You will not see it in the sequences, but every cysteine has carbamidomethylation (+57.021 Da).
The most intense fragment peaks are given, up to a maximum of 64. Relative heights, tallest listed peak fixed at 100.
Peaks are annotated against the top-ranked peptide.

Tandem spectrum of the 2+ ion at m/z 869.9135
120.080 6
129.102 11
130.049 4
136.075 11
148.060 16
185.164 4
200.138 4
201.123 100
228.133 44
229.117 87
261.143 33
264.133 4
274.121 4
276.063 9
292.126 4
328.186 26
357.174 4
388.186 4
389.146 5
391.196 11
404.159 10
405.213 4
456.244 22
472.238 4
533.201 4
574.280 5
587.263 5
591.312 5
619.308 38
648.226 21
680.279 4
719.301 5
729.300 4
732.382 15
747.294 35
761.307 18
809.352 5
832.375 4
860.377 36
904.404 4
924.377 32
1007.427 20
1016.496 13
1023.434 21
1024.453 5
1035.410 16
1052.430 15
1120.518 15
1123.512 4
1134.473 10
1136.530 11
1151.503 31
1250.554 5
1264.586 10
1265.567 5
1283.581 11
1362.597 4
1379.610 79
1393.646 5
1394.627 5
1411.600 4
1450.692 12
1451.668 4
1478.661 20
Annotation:
148.060 y1 +E
261.143 y2 +I
1007.427 y8
1120.518 y9 +I
1283.581 y10 +Y
229.117 b2 +DI
328.186 b3 +V
456.244 b4 +Q
619.308 b5 +Y
732.382 b6 +I
1264.586 b10
1379.610 b11 +D
1478.661 b12 +V
130.049 y1-H2O
1265.567 y10-H2O
1394.627 y11-NH3
1362.597 b11-NH3
201.123 a2
591.312 a5
1450.692 a12
200.138 internal VQ-CO
228.133 internal VQ
264.133 internal QY-CO
274.121 internal IC
276.063 internal CD
292.126 internal QY
389.146 internal ICD
391.196 internal VQY
404.159 internal CDK
405.213 internal QYI
472.238 internal KEDV
533.201 internal CDKE
136.075 imm(Y)
What it could be: {"DIVQYICDKEDVIE": "99%"}
Mods: only the fixed ones
Molecular formula: C75H119N17O28S
Calculated mass: 1737.8131 Da
Error: -0.4 ppm
Share of listed intensity explained: 65%
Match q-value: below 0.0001
Source protein: Acyl carrier protein (MEDL_20034, A0A8S3RL78)
Organism: Mytilus edulis
Stretches of unproven order: D1-I2, C7-E10

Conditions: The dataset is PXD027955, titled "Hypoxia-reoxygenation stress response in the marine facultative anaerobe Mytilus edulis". Source species: Mytilus edulis. The sample: material: digestive gland mitochondria; extract: phosphoprotein enrichment; treatment: normoxic control. The peptides result from digestion with trypsin. Acquired on Q Exactive.